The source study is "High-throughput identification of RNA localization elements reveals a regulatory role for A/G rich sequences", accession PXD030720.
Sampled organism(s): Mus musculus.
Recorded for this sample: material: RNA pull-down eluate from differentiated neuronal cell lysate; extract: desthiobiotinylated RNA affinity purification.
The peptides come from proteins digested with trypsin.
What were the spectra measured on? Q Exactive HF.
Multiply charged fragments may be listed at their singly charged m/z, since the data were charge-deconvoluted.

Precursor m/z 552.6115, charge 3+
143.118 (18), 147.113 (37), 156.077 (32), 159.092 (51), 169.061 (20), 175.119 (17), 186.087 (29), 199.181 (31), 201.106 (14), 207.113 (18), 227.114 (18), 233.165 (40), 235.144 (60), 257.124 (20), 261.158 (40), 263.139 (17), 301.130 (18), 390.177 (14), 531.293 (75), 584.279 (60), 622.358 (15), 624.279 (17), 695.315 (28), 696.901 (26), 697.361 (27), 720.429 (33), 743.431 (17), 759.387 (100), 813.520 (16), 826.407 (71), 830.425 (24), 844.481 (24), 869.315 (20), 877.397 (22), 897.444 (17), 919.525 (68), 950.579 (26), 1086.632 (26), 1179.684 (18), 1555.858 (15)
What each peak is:
147.113,y1
159.092,immonium W
531.293,y4
584.279,b6
697.361,b7
759.387,y6
826.407,b8
830.425,y7
897.444,b9
Matches: {"GGRPSELEAPMPTWK": 0.90}
Modified residues: none
Formula: C73H114N20O22S
Share of listed intensity explained: 37%
Cleavages seen: 6 of 14
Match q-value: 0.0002
Species: Mus musculus
Stretches of unproven order: G1-E6, P10-M11, P12-W14